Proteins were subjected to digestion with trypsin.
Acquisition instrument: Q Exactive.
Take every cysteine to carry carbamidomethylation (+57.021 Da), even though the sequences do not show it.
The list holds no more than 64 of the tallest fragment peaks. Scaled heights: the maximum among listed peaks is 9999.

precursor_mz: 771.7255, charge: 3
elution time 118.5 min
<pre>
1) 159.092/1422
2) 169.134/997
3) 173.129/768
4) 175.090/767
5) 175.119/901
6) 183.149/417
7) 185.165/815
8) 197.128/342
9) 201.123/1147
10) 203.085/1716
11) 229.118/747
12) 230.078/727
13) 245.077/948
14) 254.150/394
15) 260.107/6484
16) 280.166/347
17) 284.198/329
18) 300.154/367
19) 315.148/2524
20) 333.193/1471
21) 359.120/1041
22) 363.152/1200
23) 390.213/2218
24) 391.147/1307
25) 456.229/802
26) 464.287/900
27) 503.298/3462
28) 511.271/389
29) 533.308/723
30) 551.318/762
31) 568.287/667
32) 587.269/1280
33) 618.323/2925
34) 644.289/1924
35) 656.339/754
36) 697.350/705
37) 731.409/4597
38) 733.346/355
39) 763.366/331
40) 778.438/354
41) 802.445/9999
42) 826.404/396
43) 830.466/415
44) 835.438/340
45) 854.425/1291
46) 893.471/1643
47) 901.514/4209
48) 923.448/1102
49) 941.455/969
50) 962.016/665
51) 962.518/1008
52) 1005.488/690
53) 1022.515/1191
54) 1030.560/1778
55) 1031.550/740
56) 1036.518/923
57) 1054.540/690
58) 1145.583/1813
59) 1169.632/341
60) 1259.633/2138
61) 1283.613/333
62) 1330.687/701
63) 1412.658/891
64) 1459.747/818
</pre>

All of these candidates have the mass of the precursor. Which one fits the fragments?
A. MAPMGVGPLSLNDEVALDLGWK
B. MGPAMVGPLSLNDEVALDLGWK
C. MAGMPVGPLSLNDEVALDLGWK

C
The number of matched b and y ions is 20 for A, 19 for B and 23 for C.

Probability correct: 99%
Marked peaks: 159.092 = immonium W | 169.134 = internal PV-CO | 173.129 = internal LS-CO | 175.090 = a2 | 197.128 = internal PV | 201.123 = internal LS | 203.085 = b2 | 229.118 = internal EV | 230.078 = internal ND | 245.077 = internal DE | 254.150 = internal PVG | 260.107 = b3 | 284.198 = internal VAL | 300.154 = internal EVA | 333.193 = y2 | 359.120 = internal NDE | 363.152 = a4 | 390.213 = y3 | 391.147 = b4 | 464.287 = internal PVGPL | 503.298 = y4 | 551.318 = internal PVGPLS | 587.269 = b6 | 618.323 = y5 | 644.289 = b7 | 731.409 = y6 | 802.445 = y7 | 835.438 = y15^2 | 854.425 = b9 | 901.514 = y8 | 923.448 = b10-H2O | 941.455 = b10 | 962.016 = y18^2 | 962.518 = y18^2 iso1 | 1030.560 = y9 | 1054.540 = b11 | 1145.583 = y10 | 1259.633 = y11 | 1283.613 = b13 | 1412.658 = b14 | 1459.747 = y13